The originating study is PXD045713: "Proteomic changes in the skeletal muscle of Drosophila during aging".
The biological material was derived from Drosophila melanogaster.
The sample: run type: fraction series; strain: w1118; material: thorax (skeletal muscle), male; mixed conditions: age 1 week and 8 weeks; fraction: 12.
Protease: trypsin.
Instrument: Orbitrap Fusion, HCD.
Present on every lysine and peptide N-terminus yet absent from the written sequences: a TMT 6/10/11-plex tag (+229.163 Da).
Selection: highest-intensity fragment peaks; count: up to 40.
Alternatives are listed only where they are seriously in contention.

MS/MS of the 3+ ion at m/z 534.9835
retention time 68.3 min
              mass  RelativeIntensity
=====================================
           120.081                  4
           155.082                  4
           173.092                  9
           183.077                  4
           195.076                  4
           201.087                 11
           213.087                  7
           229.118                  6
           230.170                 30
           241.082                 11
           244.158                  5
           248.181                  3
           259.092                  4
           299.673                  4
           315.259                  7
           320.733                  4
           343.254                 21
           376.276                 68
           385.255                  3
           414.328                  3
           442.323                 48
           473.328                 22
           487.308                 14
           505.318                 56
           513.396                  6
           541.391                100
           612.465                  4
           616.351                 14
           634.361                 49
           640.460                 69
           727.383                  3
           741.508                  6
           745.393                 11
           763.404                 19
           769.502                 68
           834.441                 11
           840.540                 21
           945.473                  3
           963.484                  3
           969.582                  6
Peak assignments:
376.276	y1 +K
505.318	y2 +E
634.361	y3 +E
763.404	y4 +E
834.441	y5 +A
963.484	y6 +E
343.254	b1 +I
442.323	b2 +V
541.391	b3 +V
640.460	b4 +V
769.502	b5 +E
840.540	b6 +A
969.582	b7 +E
487.308	y2-H2O
244.158	y2-H2O++
616.351	y3-H2O
745.393	y4-H2O
945.473	y6-H2O
315.259	a1
414.328	a2
513.396	a3
612.465	a4
741.508	a5
173.092	int(EA-CO)
183.077	int(EA-H2O)
201.087	int(EA)
229.118	int(VE)
241.082	int(EE-H2O)
259.092	int(EE)
230.170	intact tag
First choice: IVVVEAEEEK
Confidence: almost certain
Chemical formula: C66[13C]8H125N13[15N]2O23
Theoretical neutral mass: 1601.9282 Da
Mass error: +0.3 ppm
Explained intensity: 92%
Species: Drosophila melanogaster